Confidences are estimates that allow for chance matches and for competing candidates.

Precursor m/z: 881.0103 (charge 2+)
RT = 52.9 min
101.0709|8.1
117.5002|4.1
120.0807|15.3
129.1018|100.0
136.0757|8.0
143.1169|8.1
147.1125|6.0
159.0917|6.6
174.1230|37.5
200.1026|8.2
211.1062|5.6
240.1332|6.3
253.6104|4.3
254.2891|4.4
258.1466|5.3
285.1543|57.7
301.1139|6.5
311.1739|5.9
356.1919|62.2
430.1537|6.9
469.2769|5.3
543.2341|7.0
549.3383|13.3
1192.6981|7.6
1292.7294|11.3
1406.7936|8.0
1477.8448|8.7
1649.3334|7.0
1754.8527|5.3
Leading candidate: (cam)-VQALTTDISLIFAALK, probability 40%
Observed mass: 1760.006 Da
Annotated peaks: 147.1125 = y1, 549.3383 = y5, 285.1543 = b2, 356.1919 = b3, 469.2769 = b4, 129.1018 = a1, 200.1026 = int(QA), 101.0709 = imm Q, 120.0807 = imm F

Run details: The sample was sourced from Homo sapiens. Experimental condition: strain: U2OS; material: cells; genotype: stable expression of 3xFlag-tagged C3orf33; treatment: anti-Flag affinity purification; medium: DMEM high glucose with 10% FBS; extract: anti-Flag bead eluate (3xFlag peptide competition). The peptides come from proteins digested with trypsin. Note that the instrument was Q Exactive.